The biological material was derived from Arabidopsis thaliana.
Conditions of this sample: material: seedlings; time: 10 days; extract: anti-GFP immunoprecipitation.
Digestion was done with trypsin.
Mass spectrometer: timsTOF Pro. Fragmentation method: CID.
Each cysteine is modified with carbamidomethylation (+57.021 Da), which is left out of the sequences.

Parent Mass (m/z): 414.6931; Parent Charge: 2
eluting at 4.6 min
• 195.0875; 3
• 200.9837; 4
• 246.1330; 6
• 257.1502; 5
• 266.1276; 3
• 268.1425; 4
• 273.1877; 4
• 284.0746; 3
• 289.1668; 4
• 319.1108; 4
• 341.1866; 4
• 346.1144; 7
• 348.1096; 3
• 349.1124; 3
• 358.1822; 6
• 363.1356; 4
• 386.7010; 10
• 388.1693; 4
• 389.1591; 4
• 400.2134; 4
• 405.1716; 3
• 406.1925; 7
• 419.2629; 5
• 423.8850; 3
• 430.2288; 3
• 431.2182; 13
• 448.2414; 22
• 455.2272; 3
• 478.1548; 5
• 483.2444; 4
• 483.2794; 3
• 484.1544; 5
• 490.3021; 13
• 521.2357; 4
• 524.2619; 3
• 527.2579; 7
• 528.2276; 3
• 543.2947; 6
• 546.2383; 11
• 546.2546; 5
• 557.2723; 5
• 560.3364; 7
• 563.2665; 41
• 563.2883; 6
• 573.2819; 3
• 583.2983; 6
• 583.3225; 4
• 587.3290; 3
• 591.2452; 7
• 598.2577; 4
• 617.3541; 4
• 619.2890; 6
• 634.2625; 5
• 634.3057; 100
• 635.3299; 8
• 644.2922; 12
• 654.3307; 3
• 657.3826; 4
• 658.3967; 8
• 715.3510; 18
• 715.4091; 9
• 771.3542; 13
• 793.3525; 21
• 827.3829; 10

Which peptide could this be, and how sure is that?
GHADCLR - fairly confident, 95%

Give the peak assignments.
y5 634.31; y4 563.27; y3 448.24; y6 771.35; y3-17 431.22; y4-17 546.24; b4-18 363.14; b3 266.13; y3-18 430.23; b2 195.09